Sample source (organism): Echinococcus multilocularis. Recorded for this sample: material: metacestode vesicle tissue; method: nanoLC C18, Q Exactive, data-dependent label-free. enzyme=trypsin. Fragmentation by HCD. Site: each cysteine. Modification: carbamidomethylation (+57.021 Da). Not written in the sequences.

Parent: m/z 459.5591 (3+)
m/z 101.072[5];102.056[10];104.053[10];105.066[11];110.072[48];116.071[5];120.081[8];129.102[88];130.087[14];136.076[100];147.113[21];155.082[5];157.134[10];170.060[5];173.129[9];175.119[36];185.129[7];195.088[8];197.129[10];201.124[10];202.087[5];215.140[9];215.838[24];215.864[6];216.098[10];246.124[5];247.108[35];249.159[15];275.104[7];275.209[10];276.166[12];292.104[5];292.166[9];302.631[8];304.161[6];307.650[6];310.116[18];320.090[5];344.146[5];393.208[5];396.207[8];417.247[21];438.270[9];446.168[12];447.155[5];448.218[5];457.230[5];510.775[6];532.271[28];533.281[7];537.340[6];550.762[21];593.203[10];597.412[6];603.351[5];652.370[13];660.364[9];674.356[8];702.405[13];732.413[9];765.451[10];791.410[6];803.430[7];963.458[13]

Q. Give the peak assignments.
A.
ion	m/z
E immonium	102.056
M immonium	104.053
H immonium	110.072
Y immonium	136.076
y1	175.119
a2	249.159
y2	304.161
int(HGD)	310.116
y6 2+	396.207
y3	417.247
y4	532.271
y9 2+	550.762
y5	660.364
y6	791.410
y8	963.458

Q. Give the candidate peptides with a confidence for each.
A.
  YLHGDMKDLER, 0.99

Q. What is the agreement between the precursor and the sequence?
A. The mass error is 0.0 ppm, as the calculated m/z is 459.5591.